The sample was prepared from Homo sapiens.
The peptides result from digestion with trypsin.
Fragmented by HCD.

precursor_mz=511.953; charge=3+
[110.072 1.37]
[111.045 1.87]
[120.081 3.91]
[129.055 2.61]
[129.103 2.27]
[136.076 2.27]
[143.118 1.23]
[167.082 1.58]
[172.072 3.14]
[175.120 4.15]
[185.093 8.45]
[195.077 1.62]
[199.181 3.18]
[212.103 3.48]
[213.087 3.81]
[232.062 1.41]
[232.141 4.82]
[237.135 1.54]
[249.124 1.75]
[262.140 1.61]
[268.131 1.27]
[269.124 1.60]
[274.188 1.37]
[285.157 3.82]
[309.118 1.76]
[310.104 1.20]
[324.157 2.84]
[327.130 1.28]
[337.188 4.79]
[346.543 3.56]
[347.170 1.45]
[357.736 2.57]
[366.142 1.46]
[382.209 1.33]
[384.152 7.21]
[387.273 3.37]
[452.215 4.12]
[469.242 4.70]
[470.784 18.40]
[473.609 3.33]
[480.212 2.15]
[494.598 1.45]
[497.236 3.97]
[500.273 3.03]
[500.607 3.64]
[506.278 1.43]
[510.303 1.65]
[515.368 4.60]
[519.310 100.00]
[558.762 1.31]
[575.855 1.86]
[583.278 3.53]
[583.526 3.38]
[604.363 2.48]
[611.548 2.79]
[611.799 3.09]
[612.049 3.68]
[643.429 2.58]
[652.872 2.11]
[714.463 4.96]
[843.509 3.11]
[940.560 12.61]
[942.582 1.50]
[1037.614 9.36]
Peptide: DPNGLPPEAQKIVR
Posterior probability: 0.99
Calculated mass: 1532.8311 Da | Explained intensity: 76% | Precursor neutral mass: 1532.837 Da
Ion assignments:
[110.072 1.37] "?"
[111.045 1.87] "?"
[120.081 3.91] "?"
[129.055 2.61] "?"
[129.103 2.27] "?"
[136.076 2.27] "?"
[143.118 1.23] "?"
[167.082 1.58] "?"
[172.072 3.14] "int. NG"
[175.120 4.15] "y1"
[185.093 8.45] "a2"
[195.077 1.62] "b2-H2O"
[199.181 3.18] "?"
[212.103 3.48] "int. PN"
[213.087 3.81] "b2"
[232.062 1.41] "?"
[232.141 4.82] "?"
[237.135 1.54] "?"
[249.124 1.75] "?"
[262.140 1.61] "?"
[268.131 1.27] "?"
[269.124 1.60] "int. PNG"
[274.188 1.37] "y2"
[285.157 3.82] "int. NGL"
[309.118 1.76] "b3-H2O"
[310.104 1.20] "b3-NH3"
[324.157 2.84] "int. PPE"
[327.130 1.28] "b3"
[337.188 4.79] "?"
[346.543 3.56] "?"
[347.170 1.45] "?"
[357.736 2.57] "y6^2"
[366.142 1.46] "b4-H2O"
[382.209 1.33] "int. PNGL"
[384.152 7.21] "b4"
[387.273 3.37] "y3"
[452.215 4.12] "?"
[469.242 4.70] "a5"
[470.784 18.40] "y8^2"
[473.609 3.33] "y13^3"
[480.212 2.15] "b5-NH3"
[494.598 1.45] "?"
[497.236 3.97] "b5"
[500.273 3.03] "?"
[500.607 3.64] "?"
[506.278 1.43] "precursor-NH3^3"
[510.303 1.65] "y9-H2O^2"
[515.368 4.60] "y4"
[519.310 100.00] "y9^2"
[558.762 1.31] "?"
[575.855 1.86] "y10^2"
[583.278 3.53] "?"
[583.526 3.38] "?"
[604.363 2.48] "y11^2"
[611.548 2.79] "?"
[611.799 3.09] "?"
[612.049 3.68] "?"
[643.429 2.58] "y5"
[652.872 2.11] "y12-NH3^2"
[714.463 4.96] "y6"
[843.509 3.11] "y7"
[940.560 12.61] "y8"
[942.582 1.50] "?"
[1037.614 9.36] "y9"